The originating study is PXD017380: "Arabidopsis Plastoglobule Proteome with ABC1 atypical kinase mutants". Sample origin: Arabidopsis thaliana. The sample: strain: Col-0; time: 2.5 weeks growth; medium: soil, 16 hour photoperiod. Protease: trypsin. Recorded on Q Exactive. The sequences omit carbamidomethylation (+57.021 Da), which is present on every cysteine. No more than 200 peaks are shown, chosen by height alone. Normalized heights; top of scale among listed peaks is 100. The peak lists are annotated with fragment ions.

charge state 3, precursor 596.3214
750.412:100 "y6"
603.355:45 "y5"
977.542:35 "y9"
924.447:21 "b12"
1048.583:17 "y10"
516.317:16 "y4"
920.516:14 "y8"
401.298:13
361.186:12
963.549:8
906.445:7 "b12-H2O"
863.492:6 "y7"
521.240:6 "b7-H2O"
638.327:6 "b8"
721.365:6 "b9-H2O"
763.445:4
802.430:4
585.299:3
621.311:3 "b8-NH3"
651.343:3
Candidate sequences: {"GPGAGAQVTAGGIFSDILR": 0.90}
Modified residues: none | Molecular formula: C78H127N23O25 | Error: +2.8 ppm | Matched intensity: 86% | Bond coverage: 8 of 18 | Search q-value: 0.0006 | Neutral mass: 1785.942 Da | Order taken from the database: G1-V8, D16-R19